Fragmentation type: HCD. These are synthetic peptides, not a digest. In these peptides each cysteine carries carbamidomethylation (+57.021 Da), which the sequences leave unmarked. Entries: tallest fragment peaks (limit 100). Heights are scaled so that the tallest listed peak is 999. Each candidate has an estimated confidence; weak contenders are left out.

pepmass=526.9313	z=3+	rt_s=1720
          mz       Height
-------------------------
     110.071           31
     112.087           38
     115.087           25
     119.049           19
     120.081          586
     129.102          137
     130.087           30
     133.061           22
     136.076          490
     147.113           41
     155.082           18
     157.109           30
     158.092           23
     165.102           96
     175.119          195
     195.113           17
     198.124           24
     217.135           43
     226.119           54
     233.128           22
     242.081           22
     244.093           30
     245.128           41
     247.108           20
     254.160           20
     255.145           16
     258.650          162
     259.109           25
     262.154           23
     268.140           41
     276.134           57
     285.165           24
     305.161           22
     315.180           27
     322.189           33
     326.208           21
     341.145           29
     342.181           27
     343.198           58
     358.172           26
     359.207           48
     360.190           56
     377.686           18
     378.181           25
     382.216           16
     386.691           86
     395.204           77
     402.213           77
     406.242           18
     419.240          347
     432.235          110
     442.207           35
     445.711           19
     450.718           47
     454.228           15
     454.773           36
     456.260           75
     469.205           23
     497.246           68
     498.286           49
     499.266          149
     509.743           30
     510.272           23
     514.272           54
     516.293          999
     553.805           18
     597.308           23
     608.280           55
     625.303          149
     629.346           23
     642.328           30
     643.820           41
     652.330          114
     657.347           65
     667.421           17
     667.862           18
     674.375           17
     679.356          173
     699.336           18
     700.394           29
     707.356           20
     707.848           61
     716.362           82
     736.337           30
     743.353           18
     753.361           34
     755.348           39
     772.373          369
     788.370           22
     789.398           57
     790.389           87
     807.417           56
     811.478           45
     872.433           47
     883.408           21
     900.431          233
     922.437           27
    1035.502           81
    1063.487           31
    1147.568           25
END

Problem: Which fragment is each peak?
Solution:
immonium R-NH3 112.09
immonium F 120.08
immonium Y 136.08
y1-H2O+ 157.11
y1-NH3+ 158.09
y1+ 175.12
PP internal 195.11
PQ-CO internal 198.12
PF-CO internal 217.14
PQ internal 226.12
QD internal 244.09
PF internal 245.13
RP internal 254.16
y4++ 258.65
b2-NH3+ 259.11
b2+ 276.13
QR internal 285.17
y2-NH3+ 305.16
y2+ 322.19
PQD internal 341.15
PPF internal 342.18
b6-H2O++ 377.69
b6-NH3++ 378.18
b6++ 386.69
y3-NH3+ 402.21
y3+ 419.24
b3+ 432.24
b7-NH3++ 442.21
b7++ 450.72
PQDQ internal 469.21
RPQD internal 497.25
y4-H2O+ 498.29
y4-NH3+ 499.27
y4+ 516.29
y10-NH3++ 643.82
y10++ 652.33
b5+ 657.35
y5+ 679.36
y11-H2O++ 707.36
y11-NH3++ 707.85
y11++ 716.36
b6-NH3+ 755.35
b6+ 772.37
y6-NH3+ 790.39
y6+ 807.42
a7+ 872.43
b7-NH3+ 883.41
b7+ 900.43
y7+ 922.44
a8+ 1035.50
b8+ 1063.49

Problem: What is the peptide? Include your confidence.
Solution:
  FQRPQDQYPPFR: 99%